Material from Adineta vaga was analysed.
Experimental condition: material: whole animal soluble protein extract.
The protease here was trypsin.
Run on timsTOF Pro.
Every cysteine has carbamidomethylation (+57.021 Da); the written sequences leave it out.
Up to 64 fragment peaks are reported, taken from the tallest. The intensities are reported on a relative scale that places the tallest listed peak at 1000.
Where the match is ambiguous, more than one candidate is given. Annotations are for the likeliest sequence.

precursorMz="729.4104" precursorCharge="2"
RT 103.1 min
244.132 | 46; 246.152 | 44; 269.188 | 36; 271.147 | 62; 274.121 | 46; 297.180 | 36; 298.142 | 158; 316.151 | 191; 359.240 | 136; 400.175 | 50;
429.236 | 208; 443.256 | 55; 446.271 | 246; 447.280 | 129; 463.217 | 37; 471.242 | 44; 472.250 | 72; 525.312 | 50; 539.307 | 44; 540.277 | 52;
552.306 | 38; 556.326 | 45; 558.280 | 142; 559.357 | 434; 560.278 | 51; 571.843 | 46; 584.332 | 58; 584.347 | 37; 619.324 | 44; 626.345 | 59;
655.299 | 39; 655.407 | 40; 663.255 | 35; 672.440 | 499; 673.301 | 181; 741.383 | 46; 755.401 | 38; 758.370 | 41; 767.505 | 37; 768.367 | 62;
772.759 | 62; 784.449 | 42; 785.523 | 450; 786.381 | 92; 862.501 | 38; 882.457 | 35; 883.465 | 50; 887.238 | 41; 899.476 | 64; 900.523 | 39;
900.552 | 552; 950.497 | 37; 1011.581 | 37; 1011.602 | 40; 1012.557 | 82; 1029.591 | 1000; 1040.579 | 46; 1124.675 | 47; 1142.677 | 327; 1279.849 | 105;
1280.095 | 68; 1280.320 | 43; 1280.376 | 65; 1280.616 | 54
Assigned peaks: 246.15 y2, 298.14 b3-18, 316.15 b3, 359.24 y3, 429.24 b4, 446.27 y4, 471.24 int. ILED, 558.28 b5, 559.36 y5, 571.84 y10^2+, 655.30 b6-18, 655.41 y6-17, 672.44 y6, 673.30 b6, 767.51 y7-18, 768.37 b7-18, 785.52 y7, 786.38 b7, 899.48 b8, 900.55 y8, 1011.58 y9-18, 1012.56 b9, 1029.59 y9, 1124.68 y10-18, 1142.68 y10
Best match: DSILEDILLSIAR
Reliability: 0.99
Alternative assignments: none
Precursor error: -5.1 ppm
Explained intensity: 72%
Precursor neutral mass: 1456.806 Da
Residues whose order the peaks leave open: D1-I3, A12-R13